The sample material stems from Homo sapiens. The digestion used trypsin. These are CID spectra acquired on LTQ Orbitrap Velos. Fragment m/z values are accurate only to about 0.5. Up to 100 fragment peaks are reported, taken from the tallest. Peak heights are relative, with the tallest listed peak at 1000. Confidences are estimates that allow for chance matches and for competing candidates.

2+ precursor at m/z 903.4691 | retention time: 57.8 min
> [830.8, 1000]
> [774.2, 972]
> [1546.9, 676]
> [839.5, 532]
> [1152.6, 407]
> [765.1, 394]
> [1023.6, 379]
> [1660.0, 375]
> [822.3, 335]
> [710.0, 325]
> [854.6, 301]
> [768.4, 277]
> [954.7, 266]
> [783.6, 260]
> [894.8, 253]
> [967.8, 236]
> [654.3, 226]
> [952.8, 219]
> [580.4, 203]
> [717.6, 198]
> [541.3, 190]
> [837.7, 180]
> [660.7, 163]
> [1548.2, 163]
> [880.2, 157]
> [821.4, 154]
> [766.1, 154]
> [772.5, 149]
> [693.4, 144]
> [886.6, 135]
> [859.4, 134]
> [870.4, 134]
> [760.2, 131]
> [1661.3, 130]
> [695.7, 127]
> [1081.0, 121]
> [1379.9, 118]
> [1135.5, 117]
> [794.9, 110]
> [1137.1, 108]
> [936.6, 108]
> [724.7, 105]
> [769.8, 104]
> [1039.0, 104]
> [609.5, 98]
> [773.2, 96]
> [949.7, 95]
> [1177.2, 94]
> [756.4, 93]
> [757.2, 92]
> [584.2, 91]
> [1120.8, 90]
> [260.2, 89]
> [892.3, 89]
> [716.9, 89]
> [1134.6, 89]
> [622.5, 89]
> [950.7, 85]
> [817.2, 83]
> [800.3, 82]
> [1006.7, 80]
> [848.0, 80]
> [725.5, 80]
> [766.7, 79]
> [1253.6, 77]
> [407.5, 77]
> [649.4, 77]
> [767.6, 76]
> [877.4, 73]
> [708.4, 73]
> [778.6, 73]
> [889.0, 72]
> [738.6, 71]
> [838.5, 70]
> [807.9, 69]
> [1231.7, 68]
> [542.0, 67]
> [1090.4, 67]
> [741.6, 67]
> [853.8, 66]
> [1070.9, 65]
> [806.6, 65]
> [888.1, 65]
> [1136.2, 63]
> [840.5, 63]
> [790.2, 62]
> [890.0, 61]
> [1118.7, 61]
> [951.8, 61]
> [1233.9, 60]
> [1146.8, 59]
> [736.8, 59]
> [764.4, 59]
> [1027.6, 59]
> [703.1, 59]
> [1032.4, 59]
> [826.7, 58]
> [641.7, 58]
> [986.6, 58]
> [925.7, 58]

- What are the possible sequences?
  IAELNLEALANHQEIQ
Confidence: confident, 99%
Lower-ranked matches: none found

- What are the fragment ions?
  {"y2": 260.2, "y6": 768.4, "y7": 839.5, "y8": 952.8, "y9": 1023.6, "y10": 1152.6, "y12": 1379.9, "b5": 541.3, "b7": 783.6, "b8": 854.6, "b9": 967.8, "b14": 1546.9, "b14++": 774.2, "b15": 1660.0, "b15++": 830.8, "y7-H2O": 821.4, "y9-NH3": 1006.7, "b8-NH3": 837.7, "b9-H2O": 949.7, "y5 or b6": 654.3, "b11-H2O or y10-H2O": 1134.6, "parent-H2O++": 894.8, "b8-NH3 13C": 838.5, "y7 13C": 840.5}

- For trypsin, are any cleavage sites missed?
  No missed cleavages.

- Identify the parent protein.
  RNA exonuclease 5 (REXO5, Q96IC2), residues 387 to 402.